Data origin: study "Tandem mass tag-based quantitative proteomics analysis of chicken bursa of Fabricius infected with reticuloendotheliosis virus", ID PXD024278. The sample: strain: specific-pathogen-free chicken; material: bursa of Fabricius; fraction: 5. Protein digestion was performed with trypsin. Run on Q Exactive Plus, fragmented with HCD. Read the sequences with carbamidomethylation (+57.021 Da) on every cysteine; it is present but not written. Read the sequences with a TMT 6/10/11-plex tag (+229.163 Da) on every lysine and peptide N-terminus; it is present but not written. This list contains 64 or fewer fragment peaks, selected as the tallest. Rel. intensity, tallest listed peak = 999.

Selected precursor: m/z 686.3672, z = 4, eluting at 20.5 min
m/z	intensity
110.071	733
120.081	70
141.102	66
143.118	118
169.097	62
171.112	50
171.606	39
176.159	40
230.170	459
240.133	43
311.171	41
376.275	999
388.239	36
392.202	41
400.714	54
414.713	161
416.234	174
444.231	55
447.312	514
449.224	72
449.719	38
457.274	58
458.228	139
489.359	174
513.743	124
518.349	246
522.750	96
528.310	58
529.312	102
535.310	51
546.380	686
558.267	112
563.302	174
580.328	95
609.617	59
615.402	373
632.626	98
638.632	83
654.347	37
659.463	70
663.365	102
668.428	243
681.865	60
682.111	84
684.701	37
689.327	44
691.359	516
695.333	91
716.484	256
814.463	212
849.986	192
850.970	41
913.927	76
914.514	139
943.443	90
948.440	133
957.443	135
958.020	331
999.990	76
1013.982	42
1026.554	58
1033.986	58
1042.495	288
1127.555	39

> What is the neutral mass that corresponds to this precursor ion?
The neutral mass is 2741.440 Da, from (m/z − 1.00728) × 4.

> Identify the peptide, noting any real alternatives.
GEFQHSEAPAREEESLGLGLK, 99%

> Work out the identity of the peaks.
376.275 -> y1, 110.071 -> imm(H), 546.380 -> y3, 691.359 -> b4, 230.170 -> intact tag, 958.020 -> y16^2, 1042.495 -> b17^2, 716.484 -> y5, 814.463 -> y13^2, 849.986 -> y14^2, 489.359 -> y2, 416.234 -> b2, 563.302 -> b3, 414.713 -> b5^2, 458.228 -> b6^2, 957.443 -> b15^2, 948.440 -> b15-H2O^2, 513.743 -> b7-H2O^2, 143.118 -> int LG-CO, 558.267 -> b8^2, 663.365 -> a4, 522.750 -> b7^2, 695.333 -> b17^3, 682.111 -> p-NH3^4, 638.632 -> b15^3, 913.927 -> b14^2, 449.224 -> b6-H2O^2, 120.081 -> imm(F), 659.463 -> y4, 141.102 -> int AP-CO, 169.097 -> int AP, 681.865 -> p-H2O^4, 609.617 -> b14^3, 1026.554 -> y17^2, 1033.986 -> b17-NH3^2, 535.310 -> a3, 171.112 -> int LG, 240.133 -> int APA, 1013.982 -> b16^2, 1127.555 -> b19^2, 449.719 -> b6-NH3^2, 684.701 -> y17^3, 388.239 -> a2